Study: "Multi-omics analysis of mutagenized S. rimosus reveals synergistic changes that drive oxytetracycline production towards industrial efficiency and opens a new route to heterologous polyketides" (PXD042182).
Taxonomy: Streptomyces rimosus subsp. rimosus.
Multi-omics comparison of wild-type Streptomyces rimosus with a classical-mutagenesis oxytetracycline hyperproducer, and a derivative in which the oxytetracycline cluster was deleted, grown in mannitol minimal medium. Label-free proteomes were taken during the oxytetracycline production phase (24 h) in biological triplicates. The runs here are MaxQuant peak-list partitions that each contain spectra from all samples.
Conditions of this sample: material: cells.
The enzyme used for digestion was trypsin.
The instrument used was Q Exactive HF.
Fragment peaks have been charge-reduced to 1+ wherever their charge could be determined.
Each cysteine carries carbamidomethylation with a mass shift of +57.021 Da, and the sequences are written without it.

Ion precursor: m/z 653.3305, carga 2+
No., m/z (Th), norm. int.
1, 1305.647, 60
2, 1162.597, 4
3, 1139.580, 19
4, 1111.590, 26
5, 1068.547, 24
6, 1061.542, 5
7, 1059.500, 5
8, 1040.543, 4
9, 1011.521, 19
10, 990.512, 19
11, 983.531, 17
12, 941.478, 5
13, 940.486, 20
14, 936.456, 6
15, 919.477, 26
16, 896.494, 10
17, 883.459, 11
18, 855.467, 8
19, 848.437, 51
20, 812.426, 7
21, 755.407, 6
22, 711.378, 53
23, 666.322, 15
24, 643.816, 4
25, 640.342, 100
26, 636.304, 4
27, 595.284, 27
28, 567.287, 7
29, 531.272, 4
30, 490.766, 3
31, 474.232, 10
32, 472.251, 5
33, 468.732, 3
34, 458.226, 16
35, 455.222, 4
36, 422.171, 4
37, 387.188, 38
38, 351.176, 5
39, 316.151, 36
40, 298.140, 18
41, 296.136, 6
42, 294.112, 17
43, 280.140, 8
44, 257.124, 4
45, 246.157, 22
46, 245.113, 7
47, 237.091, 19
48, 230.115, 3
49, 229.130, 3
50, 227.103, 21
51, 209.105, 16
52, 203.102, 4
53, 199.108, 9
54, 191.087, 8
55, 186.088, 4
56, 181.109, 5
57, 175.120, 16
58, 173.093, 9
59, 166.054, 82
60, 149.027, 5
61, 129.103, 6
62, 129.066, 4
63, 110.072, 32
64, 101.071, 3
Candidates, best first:
1. [+42.0106]-TTAAAHAPAPEAR, high, 99%
Modified residues: acetylation on the N-terminus
Elemental formula: C55H88N18O19
Intensity explained: 62%
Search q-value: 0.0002
Measured neutral mass: 1304.646 Da
Order taken from the database: P8-A9, P10-E11
Peak identities:
y6: 640.342
precursor: 1305.647
y7: 711.378
y8: 848.437
b4: 387.188
b3: 316.151
H immonium: 110.072
b6: 595.284
y9: 919.477
y2: 246.157
b2-H2O: 227.103
y10: 990.512
internal APE: 298.140
b5: 458.226
internal AH: 209.105
y1: 175.120
b7: 666.322
internal TA: 173.093
internal AAH: 280.140
a6: 567.287
b2: 245.113
internal AAAH: 351.176
y11: 1061.542
y4: 472.251
internal AH-CO: 181.109
y4-NH3: 455.222
y12: 1162.597
y2-NH3: 229.130